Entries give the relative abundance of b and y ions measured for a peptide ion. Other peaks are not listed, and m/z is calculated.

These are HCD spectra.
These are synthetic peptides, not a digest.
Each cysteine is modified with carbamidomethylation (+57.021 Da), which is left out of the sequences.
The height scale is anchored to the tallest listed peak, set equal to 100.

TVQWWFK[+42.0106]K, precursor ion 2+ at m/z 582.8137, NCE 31
147.113,"28" (y1)
201.123,"66" (b2)
317.218,"70" (y2)
325.687,"9" (y4++)
329.182,"40" (b3)
464.287,"97" (y3)
482.756,"6" (y6++)
515.261,"9" (b4)
650.366,"93" (y4)
701.341,"1" (b5)
836.445,"100" (y5)
964.504,"90" (y6)
1063.572,"2" (y7)

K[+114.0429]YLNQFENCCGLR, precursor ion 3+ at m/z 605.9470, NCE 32
136.074,"12" (Y immonium)
175.119,"25" (y1)
288.203,"9" (y2)
317.171,"8" (b4++)
333.147,"7" (y5++)
345.224,"29" (y3)
381.201,"6" (b5++)
390.168,"7" (y6++)
406.208,"18" (b2)
505.255,"37" (y4)
519.293,"30" (b3)
633.336,"24" (b4)
649.274,"3" (y10++)
665.286,"43" (y5)
761.394,"47" (b5)
779.329,"100" (y6)
908.371,"80" (y7)
1037.505,"4" (b7)
1055.440,"22" (y8)
1151.548,"3" (b8)

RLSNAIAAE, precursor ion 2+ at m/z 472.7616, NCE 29
148.060,"81" (y1)
219.098,"73" (y2)
271.656,"6" (b5++)
290.135,"18" (y3)
328.198,"29" (b6++)
363.716,"31" (b7++)
399.235,"2" (b8++)
403.219,"1" (y4)
471.267,"5" (b4)
542.305,"65" (b5)
655.389,"78" (b6)
726.426,"100" (b7)
797.463,"44" (b8)

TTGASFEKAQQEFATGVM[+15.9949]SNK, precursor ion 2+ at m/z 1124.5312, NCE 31
147.113,"9" (y1)
203.103,"9" (b2)
260.124,"12" (b3)
261.156,"16" (y2)
331.161,"12" (b4)
348.188,"78" (y3)
495.223,"100" (y4)
651.313,"72" (y6)
694.304,"16" (b7)
752.361,"72" (y7)
822.399,"16" (b8)
823.398,"62" (y8)
893.436,"75" (b9)
970.466,"41" (y9)
1021.495,"66" (b10)
1023.483,"19" (y19++)
1099.509,"22" (y10)
1149.553,"16" (b11)
1227.567,"22" (y11)
1278.596,"25" (b12)
1355.626,"16" (y12)
1426.663,"47" (y13)
1554.758,"16" (y14)

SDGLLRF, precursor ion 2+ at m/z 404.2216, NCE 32
166.086,"7" (y1)
203.066,"30" (b2)
260.088,"17" (b3)
322.187,"11" (y2)
435.271,"53" (y3)
548.355,"11" (y4)
605.377,"100" (y5)
720.404,"23" (y6)

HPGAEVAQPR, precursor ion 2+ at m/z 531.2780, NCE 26
235.119,"53" (b2)
462.749,"100" (y9++)
471.267,"3" (y4)
570.336,"3" (y5)
770.416,"6" (y7)
827.437,"59" (y8)
924.490,"25" (y9)

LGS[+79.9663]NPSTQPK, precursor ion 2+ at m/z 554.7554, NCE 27
147.113,"2" (y1)
171.113,"13" (b2)
244.166,"43" (y2)
329.182,"21" (y6++)
338.111,"10" (b3)
372.224,"5" (y3)
386.203,"2" (y7++)
452.154,"5" (b4)
473.272,"7" (y4)
560.304,"15" (y5)
657.357,"100" (y6)
771.400,"14" (y7)
865.345,"3" (b8)
938.398,"6" (y8)
995.419,"11" (y9)

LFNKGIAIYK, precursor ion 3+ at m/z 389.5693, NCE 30
147.113,"42" (y1)
212.134,"3" (y3++)
247.652,"3" (y4++)
252.152,"2" (b4++)
261.160,"16" (b2)
310.176,"100" (y2)
396.753,"8" (y7++)
423.260,"24" (y3)
453.774,"5" (y8++)
494.297,"58" (y4)
503.298,"6" (b4)
527.308,"5" (y9++)
560.319,"9" (b5)
607.381,"5" (y5)
664.403,"35" (y6)
673.403,"4" (b6)
744.440,"4" (b7)
792.498,"9" (y7)
906.541,"3" (y8)

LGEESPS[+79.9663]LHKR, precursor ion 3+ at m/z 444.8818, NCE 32
171.113,"100" (b2)
175.119,"95" (y1)
220.640,"11" (y3++)
277.182,"9" (y4++)
300.155,"20" (b3)
303.214,"55" (y2)
360.681,"3" (y5++)
409.208,"30" (y6++)
440.273,"79" (y3)
452.724,"44" (y7++)
517.245,"11" (y8++)
553.357,"53" (y4)
581.766,"5" (y9++)
610.277,"55" (y10++)
817.408,"17" (y6)
904.440,"9" (y7)

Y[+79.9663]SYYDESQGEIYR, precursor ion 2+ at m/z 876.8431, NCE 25
175.119,"14" (y1)
331.069,"17" (b2)
338.182,"25" (y2)
451.266,"22" (y3)
494.132,"22" (b3)
637.330,"39" (y5)
657.196,"5" (b4)
711.812,"20" (y11++)
755.328,"4" (y12++)
765.389,"20" (y6)
852.421,"59" (y7)
901.265,"5" (b6)
981.464,"37" (y8)
1096.491,"100" (y9)
1259.554,"69" (y10)
1422.617,"5" (y11)

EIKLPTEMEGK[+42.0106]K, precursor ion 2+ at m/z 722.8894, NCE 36
147.113,"18" (y1)
317.218,"19" (y2)
371.229,"26" (b3)
374.240,"23" (y3)
484.313,"17" (b4)
503.282,"8" (y4)
634.323,"8" (y5)
763.365,"5" (y6)
864.413,"7" (y7)
961.466,"100" (y8)
1074.550,"18" (y9)
1202.645,"8" (y10)